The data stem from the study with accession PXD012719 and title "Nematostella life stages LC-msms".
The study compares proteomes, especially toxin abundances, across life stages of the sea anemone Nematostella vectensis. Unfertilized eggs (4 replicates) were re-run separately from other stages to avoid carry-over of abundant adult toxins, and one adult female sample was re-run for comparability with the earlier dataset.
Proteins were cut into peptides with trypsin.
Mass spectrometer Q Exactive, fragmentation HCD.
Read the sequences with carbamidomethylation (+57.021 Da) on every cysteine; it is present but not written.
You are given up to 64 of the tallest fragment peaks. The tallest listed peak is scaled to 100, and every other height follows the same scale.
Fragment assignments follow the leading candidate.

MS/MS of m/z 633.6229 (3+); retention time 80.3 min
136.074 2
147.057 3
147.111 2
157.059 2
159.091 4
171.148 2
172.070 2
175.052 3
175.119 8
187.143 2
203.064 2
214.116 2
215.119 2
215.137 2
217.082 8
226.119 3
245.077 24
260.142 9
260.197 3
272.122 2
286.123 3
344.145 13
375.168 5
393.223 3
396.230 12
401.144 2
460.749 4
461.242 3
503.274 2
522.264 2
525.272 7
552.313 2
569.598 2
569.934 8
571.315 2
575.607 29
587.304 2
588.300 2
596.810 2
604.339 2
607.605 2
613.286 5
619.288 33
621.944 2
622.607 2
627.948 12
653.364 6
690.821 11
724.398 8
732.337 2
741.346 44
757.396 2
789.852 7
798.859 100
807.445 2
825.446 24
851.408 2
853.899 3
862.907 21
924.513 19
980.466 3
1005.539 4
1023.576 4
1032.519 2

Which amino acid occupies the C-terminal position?
R, that is, arginine.

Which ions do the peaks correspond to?
mz,ion
175.119,y(1) +R
393.223,y(3) +AF
522.264,y(4) +E
396.230,y(6)(2+) +IR
460.749,y(7)(2+) +E
525.272,y(8)(2+) +E
690.821,y(11)(2+) +DSE
741.346,y(12)(2+) +T
798.859,y(13)(2+) +D
862.907,y(14)(2+) +K
575.607,y(14)(3+)
175.052,b(1) +[Carbamyl]-M
1032.519,y(8)-NH3
732.337,y(12)-H2O(2+)
789.852,y(13)-H2O(2+)
853.899,y(14)-H2O(2+)
286.123,b(2)-NH3
401.144,b(3)-NH3
147.057,a(1)
627.948,prec-NH3(3+)
203.064,int. DS
217.082,int. DT

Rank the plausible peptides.
[Carbamyl]-MKDTDSEEEIREAFR, probability 0.85